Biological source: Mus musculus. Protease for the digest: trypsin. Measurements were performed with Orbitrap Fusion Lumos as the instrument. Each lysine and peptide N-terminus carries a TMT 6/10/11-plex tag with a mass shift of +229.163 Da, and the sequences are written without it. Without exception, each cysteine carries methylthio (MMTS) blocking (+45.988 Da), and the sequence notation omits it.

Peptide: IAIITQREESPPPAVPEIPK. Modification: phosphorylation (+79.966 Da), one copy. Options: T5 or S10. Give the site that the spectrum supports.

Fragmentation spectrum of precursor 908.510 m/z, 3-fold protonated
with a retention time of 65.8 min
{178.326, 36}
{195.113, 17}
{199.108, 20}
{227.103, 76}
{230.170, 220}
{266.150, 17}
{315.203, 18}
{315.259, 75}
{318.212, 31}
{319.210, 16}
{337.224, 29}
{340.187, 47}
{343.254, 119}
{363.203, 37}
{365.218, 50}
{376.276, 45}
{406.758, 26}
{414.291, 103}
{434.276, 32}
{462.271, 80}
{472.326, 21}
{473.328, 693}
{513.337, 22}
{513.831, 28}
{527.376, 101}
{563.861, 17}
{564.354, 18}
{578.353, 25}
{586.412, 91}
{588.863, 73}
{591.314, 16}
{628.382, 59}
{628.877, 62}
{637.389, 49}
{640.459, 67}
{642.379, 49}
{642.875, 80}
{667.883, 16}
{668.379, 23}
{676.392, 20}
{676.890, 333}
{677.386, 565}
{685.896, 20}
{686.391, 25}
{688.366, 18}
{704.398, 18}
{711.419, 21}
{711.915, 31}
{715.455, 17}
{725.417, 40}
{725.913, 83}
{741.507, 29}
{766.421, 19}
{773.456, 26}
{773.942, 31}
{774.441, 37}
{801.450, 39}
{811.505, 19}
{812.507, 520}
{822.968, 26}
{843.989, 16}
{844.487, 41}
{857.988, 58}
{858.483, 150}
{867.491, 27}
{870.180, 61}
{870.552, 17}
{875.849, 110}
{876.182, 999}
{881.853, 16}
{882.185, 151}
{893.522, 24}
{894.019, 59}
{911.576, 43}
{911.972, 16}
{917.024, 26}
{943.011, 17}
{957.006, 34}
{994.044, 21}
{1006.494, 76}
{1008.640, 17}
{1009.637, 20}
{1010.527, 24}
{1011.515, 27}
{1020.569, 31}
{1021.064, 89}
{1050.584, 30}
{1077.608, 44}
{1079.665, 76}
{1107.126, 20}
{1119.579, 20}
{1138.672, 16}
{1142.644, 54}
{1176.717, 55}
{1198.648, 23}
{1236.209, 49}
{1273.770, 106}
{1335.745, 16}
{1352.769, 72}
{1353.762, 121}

The modified site is S10, giving IAIITQREES(ph)PPPAVPEIPK. The observation of b7++ at 513.337, b9++ at 642.379 and b5 at 741.507 is consistent with S10 and inconsistent with T5.

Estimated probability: 99%
Marked peaks:
- 376.276: y1
- 473.328: y2
- 586.412: y3
- 715.455: y4
- 812.507: y5
- 406.758: y5++
- 911.576: y6
- 1079.665: y8
- 1176.717: y9
- 588.863: y9++
- 1273.770: y10
- 637.389: y10++
- 343.254: b1
- 414.291: b2
- 527.376: b3
- 640.459: b4
- 741.507: b5
- 513.337: b7++
- 642.379: b9++
- 628.382: y10-H2O++
- 628.877: y10-NH3++
- 1008.640: b7-NH3
- 1352.769: b10-H3PO4
- 676.890: b10-H3PO4++
- 725.417: b11-H3PO4++
- 773.942: b12-H3PO4++
- 857.988: b14-H3PO4++
- 1020.569: b17-H3PO4++
- 315.259: a1
- 875.849: p-H3PO4+++
- 195.113: int(PP)
- 199.108: int(PE-CO)
- 227.103: int(PE)
- 266.150: int(PPA)
- 340.187: int(PEI)
- 363.203: int(PPPA)
- 365.218: int(PPAV)
- 462.271: int(PPPAV)
- 591.314: int(PPAVPE)
- 230.170: whole tag
- 774.441: b12-H3PO4++ isotope
- 1009.637: b7-NH3 isotope